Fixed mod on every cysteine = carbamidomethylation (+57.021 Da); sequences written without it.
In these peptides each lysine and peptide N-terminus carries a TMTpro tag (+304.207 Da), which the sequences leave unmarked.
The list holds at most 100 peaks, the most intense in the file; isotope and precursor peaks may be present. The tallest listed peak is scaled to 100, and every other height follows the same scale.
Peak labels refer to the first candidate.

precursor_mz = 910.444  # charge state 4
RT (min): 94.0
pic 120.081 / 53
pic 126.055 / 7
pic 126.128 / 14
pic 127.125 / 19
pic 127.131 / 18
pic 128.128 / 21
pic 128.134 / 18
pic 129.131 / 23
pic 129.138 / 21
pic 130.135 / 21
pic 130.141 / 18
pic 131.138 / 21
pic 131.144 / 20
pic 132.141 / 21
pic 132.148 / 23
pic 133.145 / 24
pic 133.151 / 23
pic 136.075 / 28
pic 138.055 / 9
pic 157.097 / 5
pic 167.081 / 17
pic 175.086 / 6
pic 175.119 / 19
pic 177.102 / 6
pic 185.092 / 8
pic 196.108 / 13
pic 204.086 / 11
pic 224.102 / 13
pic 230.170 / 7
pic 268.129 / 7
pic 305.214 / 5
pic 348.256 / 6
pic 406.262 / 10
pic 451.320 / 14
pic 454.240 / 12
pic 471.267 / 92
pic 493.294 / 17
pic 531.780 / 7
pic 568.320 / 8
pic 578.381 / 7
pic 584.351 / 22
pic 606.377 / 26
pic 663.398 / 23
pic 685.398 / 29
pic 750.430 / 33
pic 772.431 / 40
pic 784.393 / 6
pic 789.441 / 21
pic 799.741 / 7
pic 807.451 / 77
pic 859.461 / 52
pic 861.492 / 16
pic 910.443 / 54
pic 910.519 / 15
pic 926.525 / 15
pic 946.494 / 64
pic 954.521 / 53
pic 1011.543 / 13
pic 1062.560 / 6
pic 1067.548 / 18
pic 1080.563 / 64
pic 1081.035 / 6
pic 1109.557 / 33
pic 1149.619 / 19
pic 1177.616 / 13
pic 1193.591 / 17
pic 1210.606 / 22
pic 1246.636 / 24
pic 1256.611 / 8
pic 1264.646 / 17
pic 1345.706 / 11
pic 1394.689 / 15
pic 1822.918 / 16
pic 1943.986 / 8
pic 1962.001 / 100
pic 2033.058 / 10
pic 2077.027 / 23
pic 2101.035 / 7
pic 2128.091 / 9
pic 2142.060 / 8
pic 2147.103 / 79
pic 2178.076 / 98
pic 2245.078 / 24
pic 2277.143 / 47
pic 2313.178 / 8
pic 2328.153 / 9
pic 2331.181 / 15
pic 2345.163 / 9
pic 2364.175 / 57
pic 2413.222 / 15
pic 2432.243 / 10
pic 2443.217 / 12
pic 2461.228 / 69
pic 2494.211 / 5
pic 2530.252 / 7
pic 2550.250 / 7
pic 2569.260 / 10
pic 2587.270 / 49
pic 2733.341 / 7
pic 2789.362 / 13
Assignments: y1 +R = 175.119; y4 +PAQ = 471.267; y5 +L = 584.351; y6 +T = 685.398; y7 +S = 772.431; y8 +S = 859.461; y9 +S = 946.494; y10 +Y = 1109.557; y11 +T = 1210.606; y13 +PS = 1394.689; y18 = 1962.001; y19 +D = 2077.027; y20 +T = 2178.076; y21 +V = 2277.143; y22 +S = 2364.175; y23 +P = 2461.228; b1 +T = 406.262; b2 +S = 493.294; b3 +L = 606.377; b4 +G = 663.398; b5 +S = 750.430; b6 +G = 807.451; b7 +F = 954.521; b8 +G = 1011.543; b19 = 2245.078; y4-NH3 = 454.240; y18-H2O = 1943.986; y20-NH3^2 = 1081.035; y23-H2O = 2443.217; y25-H3PO4 = 2587.270; b6-H2O = 789.441; b9-H3PO4 = 1080.563; b10-H3PO4 = 1177.616; b11-H3PO4 = 1264.646; b16-H3PO4 = 1822.918; b18-H3PO4 = 2033.058; b19-H3PO4 = 2147.103; b21-H3PO4 = 2331.181; b22-H3PO4 = 2432.243; b22-H2O^2 = 1256.611; a3 = 578.381; a7 = 926.525; p^4 = 910.443; internal-PS-CO = 157.097; internal-PS-H2O = 167.081; internal-PS = 185.092; immonium F = 120.081; immonium Y = 136.075; intact tag = 305.214; reporter = 126.128; reporter = 127.125; reporter = 127.131; reporter = 128.128; reporter = 128.134; reporter = 129.131; reporter = 129.138; reporter = 130.135; reporter = 130.141; reporter = 131.138; reporter = 131.144; reporter = 132.141; reporter = 132.148; reporter = 133.145; reporter = 133.151
Candidate: TSLGSGFGS[+79.9663]PSVTDSRPLNPSTYSSSTLPAQR
Conf.: high, 98%
Mods: phosphorylation on S9 | Elemental formula: C146[13C]7H246N41[15N]2O57P | Monoisotopic mass: 3637.7586 Da | Matched intensity: 84% | Bonds covered: 24 of 31 | Protein match: Plakophilin 4 (Pkp4, F1M2K6) | Residues: 194-225 | Organism: Rattus norvegicus | Measured neutral mass: 3637.747 Da | Order not shown by the fragments: S15-N19, P20-S21, P29-Q31

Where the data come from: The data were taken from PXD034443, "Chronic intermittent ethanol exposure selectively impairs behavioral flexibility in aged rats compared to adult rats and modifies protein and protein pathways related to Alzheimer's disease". Species: Rattus norvegicus. Experimental condition: material: hippocampus; time: aged (70 weeks old at start); extract: phosphopeptide enrichment; tmt mix: ethanol gavage and water gavage rats; fraction: 4. Enzyme: trypsin. Source instrument: Q Exactive HF.